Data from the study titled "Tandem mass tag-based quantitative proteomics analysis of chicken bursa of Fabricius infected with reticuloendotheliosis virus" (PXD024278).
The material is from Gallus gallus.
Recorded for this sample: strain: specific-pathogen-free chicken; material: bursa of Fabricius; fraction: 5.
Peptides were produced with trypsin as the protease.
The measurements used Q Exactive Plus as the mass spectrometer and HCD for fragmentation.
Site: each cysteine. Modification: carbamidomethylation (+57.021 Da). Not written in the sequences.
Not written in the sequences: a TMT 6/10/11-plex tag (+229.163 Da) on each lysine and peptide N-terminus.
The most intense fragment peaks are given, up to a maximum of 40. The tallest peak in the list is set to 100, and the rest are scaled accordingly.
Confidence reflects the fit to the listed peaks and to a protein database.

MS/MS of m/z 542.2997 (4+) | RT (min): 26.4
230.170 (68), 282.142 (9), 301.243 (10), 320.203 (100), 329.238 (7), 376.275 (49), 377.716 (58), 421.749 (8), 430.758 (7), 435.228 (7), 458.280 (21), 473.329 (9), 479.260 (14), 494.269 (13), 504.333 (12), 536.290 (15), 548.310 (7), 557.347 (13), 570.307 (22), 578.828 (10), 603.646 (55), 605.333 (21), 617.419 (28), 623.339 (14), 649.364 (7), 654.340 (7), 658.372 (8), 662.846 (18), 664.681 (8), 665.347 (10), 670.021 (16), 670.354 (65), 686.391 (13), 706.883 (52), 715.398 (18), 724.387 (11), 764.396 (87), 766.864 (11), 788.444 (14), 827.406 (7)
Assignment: VEVERDNLLDDLQK and a sodium ion in place of a proton (+21.982 Da), position not fixed by the fragments (probable, 90%)
Observed mass: 2165.170 Da
Peak annotations:
230.170 68 intact tag
282.142 9 ?
301.243 10 a1
320.203 100 ?
329.238 7 b1
376.275 49 y1
377.716 58 y4++
421.749 8 b5++
430.758 7 ?
435.228 7 y5++
458.280 21 b2
473.329 9 ?
479.260 14 b6++
494.269 13 y10+++
504.333 12 y2
536.290 15 b7++
548.310 7 y7++
557.347 13 b3
570.307 22 y12+++
578.828 10 ?
603.646 55 ?
605.333 21 y8++
617.419 28 y3
623.339 14 ?
649.364 7 b9++
654.340 7 y9-NH3++
658.372 8 ?
662.846 18 y9++
664.681 8 ?
665.347 10 ?
670.021 16 ?
670.354 65 ?
686.391 13 b4
706.883 52 b10++
715.398 18 ?
724.387 11 ?
764.396 87 ?
766.864 11 b11-NH3++
788.444 14 ?
827.406 7 ?